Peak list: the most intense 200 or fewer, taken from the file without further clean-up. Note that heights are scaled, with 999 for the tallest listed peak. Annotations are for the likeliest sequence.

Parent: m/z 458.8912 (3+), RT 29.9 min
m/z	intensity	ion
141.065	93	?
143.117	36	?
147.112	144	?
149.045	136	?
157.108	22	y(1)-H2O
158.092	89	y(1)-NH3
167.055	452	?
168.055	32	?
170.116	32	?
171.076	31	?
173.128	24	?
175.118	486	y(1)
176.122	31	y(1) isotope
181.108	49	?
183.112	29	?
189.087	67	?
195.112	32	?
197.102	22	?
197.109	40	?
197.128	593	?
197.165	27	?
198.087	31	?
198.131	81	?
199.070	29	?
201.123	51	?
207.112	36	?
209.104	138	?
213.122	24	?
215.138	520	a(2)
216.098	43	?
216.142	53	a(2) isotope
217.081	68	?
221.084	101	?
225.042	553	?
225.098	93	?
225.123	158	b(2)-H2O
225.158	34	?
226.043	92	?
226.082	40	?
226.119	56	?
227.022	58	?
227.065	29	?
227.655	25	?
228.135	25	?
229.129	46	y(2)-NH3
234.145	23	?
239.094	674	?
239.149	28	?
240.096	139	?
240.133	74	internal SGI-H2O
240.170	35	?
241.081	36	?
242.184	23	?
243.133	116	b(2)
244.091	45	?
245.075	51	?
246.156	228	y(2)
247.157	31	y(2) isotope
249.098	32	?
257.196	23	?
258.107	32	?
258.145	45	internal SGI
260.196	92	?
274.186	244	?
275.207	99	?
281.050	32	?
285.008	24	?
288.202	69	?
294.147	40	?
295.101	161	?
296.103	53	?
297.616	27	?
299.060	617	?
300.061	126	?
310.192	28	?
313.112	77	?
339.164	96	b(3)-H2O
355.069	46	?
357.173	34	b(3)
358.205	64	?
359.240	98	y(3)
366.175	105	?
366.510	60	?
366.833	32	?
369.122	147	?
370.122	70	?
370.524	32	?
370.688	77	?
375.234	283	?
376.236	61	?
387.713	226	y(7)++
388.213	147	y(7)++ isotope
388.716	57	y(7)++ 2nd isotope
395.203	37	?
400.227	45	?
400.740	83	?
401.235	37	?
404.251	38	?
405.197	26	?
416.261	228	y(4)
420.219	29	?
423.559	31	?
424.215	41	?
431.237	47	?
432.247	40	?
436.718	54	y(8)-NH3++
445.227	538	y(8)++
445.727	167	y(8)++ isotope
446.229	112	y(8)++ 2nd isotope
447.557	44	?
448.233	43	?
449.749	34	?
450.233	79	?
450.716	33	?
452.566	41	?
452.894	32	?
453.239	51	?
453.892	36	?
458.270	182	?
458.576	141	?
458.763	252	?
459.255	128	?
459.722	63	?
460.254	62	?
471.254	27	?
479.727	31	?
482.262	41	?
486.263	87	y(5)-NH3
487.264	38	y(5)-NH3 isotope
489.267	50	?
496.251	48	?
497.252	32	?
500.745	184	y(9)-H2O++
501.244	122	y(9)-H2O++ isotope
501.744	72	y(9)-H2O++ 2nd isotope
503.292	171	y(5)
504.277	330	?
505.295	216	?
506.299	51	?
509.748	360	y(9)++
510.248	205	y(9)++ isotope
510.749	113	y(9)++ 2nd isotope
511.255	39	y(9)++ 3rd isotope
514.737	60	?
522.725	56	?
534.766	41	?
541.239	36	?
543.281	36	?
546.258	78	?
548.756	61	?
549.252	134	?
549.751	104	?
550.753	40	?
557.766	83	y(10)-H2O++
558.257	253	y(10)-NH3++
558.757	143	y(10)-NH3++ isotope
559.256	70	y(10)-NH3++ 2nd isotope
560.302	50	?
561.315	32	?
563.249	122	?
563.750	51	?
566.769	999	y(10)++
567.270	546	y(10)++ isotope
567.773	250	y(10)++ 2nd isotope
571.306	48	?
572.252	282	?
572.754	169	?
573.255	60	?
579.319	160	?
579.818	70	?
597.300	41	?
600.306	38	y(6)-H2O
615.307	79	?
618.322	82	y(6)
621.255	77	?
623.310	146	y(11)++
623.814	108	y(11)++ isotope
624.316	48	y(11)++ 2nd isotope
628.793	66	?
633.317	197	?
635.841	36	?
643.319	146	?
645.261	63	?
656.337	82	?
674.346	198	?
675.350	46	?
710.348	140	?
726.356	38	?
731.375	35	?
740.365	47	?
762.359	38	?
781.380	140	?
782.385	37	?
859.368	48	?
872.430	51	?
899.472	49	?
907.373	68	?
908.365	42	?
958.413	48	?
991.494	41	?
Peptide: ELNEDRDSGIAR
How sure: very strong, 99%
Modified residues: none | Theoretical neutral mass: 1373.6535 Da | Precursor error: -1.3 ppm | Source protein: Folliculin-interacting protein 1 (FNIP1, Q8TF40) | Order not shown by the fragments: none

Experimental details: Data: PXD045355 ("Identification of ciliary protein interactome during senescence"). The sample material stems from Homo sapiens. Recorded for this sample: strain: RPTEC/TERT1; material: renal proximal tubular epithelial cells; genotype: APEX2 only; extract: streptavidin enrichment of biotinylated proteins. Peptides were produced with trypsin as the protease. These spectra were measured on Q Exactive.